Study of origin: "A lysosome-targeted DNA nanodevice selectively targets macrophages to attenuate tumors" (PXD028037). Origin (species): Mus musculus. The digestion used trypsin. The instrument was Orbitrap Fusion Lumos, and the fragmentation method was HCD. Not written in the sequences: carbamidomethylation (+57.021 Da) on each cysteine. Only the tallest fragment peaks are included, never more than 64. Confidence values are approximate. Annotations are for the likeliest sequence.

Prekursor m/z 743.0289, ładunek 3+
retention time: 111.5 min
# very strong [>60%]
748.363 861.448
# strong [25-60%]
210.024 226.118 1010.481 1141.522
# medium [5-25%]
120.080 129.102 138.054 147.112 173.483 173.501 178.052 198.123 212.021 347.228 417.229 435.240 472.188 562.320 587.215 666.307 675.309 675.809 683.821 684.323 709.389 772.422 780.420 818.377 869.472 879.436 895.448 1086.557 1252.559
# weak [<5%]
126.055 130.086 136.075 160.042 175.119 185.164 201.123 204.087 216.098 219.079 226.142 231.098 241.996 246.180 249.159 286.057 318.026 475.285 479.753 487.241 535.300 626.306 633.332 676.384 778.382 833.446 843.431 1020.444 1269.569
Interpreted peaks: 748.363 [b6], 861.448 [b7], 226.118 [int(PQ)], 1141.522 [y10], 1010.481 [y9], 684.323 [y12++ M+1], 683.821 [y12++], 562.320 [y5], 709.389 [y6], 1086.557 [b9], 895.448 [y8], 675.809 [y12-NH3++ M+1], 780.420 [y7], 675.309 [y12-NH3++], 120.080 [imm. F], 129.102 [y1-H2O], 587.215 [int(PQMDD)], 472.188 [int(PQMD)], 1252.559 [y11-NH3], 147.112 [y1], 198.123 [int(PQ-CO)], 347.228 [y3], 833.446 [a7], 136.075 [imm. Y], 249.159 [a2], 475.285 [y4], 201.123 [int(TV)], 479.753 [b8++], 1269.569 [y11], 843.431 [b7-H2O], 246.180 [y2], 130.086 [y1-NH3], 633.332 [b5], 216.098 [int(SQ)]
Match: IYRAEDIPQMDDAFSQTVK 0.99
Modified residues: none; Molecular formula: C97H151N25O33S; Theoretical neutral mass: 2226.0627 Da; Precursor mass error: +1.0 ppm; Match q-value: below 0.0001; Observed mass: 2226.065 Da; Residues the ladder does not order: I1-E5